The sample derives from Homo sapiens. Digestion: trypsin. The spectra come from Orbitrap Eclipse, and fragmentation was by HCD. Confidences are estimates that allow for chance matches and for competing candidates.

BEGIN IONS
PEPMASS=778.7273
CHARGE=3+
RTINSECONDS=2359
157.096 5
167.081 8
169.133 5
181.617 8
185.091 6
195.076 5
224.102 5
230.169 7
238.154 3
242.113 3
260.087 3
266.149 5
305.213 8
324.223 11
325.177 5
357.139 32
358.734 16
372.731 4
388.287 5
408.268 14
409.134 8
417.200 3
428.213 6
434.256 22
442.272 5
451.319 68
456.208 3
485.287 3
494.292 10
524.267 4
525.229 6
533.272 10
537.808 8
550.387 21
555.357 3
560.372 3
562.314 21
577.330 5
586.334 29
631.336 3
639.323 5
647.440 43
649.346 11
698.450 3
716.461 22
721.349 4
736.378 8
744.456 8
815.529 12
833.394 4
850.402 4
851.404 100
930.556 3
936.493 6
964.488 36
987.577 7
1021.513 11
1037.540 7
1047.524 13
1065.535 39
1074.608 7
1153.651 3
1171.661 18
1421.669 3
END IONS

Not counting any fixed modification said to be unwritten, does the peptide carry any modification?
Yes. To report: a TMTpro tag on the N-terminus, phosphorylation on S13 and a TMTpro tag on K16.

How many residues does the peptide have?
The peptide has 16 residues.

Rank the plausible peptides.
1. [TMTpro]-EQSSDLTPSGDVS[Phospho]PVK[TMTpro], 0.99

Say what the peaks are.
157.096 [internal PS-CO] | 167.081 [internal PS-H2O] | 185.091 [internal PS] | 224.102 [internal PSG-H2O] | 242.113 [internal PSG] | 260.087 [internal SGD] | 305.213 [cleaved tag] | 324.223 [y3++] | 357.139 [internal PSGD] | 358.734 [y4-H3PO4++] | 408.268 [y5-H3PO4++] | 417.200 [internal SDLT] | 434.256 [b1+] | 451.319 [y1+] | 456.208 [internal PSGDV] | 494.292 [y7-H3PO4++] | 537.808 [y8-H3PO4++] | 550.387 [y2+] | 562.314 [b2+] | 586.334 [y9-H3PO4++] | 631.336 [b3-H2O+] | 647.440 [y3+] | 649.346 [b3+] | 716.461 [y4-H3PO4+] | 736.378 [b4+] | 815.529 [y5-H3PO4+] | 833.394 [b5-H2O+] | 851.404 [b5+] | 930.556 [y6-H3PO4+] | 936.493 [a6+] | 964.488 [b6+] | 987.577 [y7-H3PO4+] | 1037.540 [a7+] | 1047.524 [b7-H2O+] | 1065.535 [b7+] | 1074.608 [y8-H3PO4+] | 1171.661 [y9-H3PO4+] | 1421.669 [b11+]

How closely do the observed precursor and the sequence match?
The m/z should be 778.7289 in theory, so the error is -2.1 ppm.

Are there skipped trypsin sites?
No missed sites.

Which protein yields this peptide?
Microprocessor complex subunit DGCR8 (DGCR8, Q8WYQ5), residues 365 to 380.

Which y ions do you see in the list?
y1, y2 and y3.